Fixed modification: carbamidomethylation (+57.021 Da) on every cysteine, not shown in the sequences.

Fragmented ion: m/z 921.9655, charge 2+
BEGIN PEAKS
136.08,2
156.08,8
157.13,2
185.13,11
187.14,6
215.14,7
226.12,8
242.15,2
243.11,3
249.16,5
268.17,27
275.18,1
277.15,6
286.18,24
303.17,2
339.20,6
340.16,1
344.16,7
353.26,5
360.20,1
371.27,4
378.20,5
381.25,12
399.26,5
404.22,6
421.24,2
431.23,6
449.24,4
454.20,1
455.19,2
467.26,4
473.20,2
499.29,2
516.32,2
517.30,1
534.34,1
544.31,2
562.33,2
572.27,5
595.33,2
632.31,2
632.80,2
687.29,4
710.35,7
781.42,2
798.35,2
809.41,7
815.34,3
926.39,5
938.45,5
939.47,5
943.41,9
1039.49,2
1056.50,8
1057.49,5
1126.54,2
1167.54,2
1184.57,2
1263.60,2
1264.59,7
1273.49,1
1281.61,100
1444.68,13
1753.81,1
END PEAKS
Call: LATLYPQLQQDVETSH (firm, 99%)
Molecular formula: C81H127N21O28 | Calculated mass: 1841.9159 Da | Share of listed intensity explained: 82% | Bond coverage: 13 of 15 | Protein: Protein asunder (LOC113492016, A0A7E5V9Y0) | Location: 607-622 | Species: Trichoplusia ni | Neutral mass: 1841.916 Da
Peak labels:
BEGIN PEAKS
136.08,2 <imm(Y)>
156.08,8 <y1>
157.13,2 <a2>
185.13,11 <b2>
187.14,6 <internal TL-CO>
215.14,7 <internal TL>
226.12,8 <internal PQ>
242.15,2 <internal QL>
243.11,3 <y2>
249.16,5 <internal LY-CO>
268.17,27 <b3-H2O>
275.18,1 <none>
277.15,6 <internal LY>
286.18,24 <b3>
303.17,2 <none>
339.20,6 <internal PQL>
340.16,1 <none>
344.16,7 <y3>
353.26,5 <none>
360.20,1 <internal TLY-H2O>
371.27,4 <a4>
378.20,5 <internal TLY>
381.25,12 <b4-H2O>
399.26,5 <b4>
404.22,6 <none>
421.24,2 <none>
431.23,6 <none>
449.24,4 <internal ATLY>
454.20,1 <none>
455.19,2 <y4-H2O>
467.26,4 <none>
473.20,2 <y4>
499.29,2 <none>
516.32,2 <none>
517.30,1 <none>
534.34,1 <none>
544.31,2 <b5-H2O>
562.33,2 <b5>
572.27,5 <y5>
595.33,2 <none>
632.31,2 <y11-H2O++>
632.80,2 <y11-NH3++>
687.29,4 <y6>
710.35,7 <internal PQLQQD>
781.42,2 <none>
798.35,2 <none>
809.41,7 <none>
815.34,3 <none>
926.39,5 <y8-NH3>
938.45,5 <none>
939.47,5 <none>
943.41,9 <y8>
1039.49,2 <none>
1056.50,8 <y9>
1057.49,5 <none>
1126.54,2 <none>
1167.54,2 <y10-NH3>
1184.57,2 <y10>
1263.60,2 <y11-H2O>
1264.59,7 <y11-NH3>
1273.49,1 <none>
1281.61,100 <y11>
1444.68,13 <y12>
1753.81,1 <none>
END PEAKS

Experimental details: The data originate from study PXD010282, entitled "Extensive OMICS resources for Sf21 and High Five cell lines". The study covers Spodoptera frugiperda and Trichoplusia ni. Sample conditions: strain: High Five; material: cells; extract: tryptic peptides, high pH reversed-phase prefractionated; method: MaxQuant Andromeda peak list, HCD FTMS. Digest: trypsin. These are deconvoluted peaks, so an ion of higher charge, the precursor included, can appear at its 1+ m/z.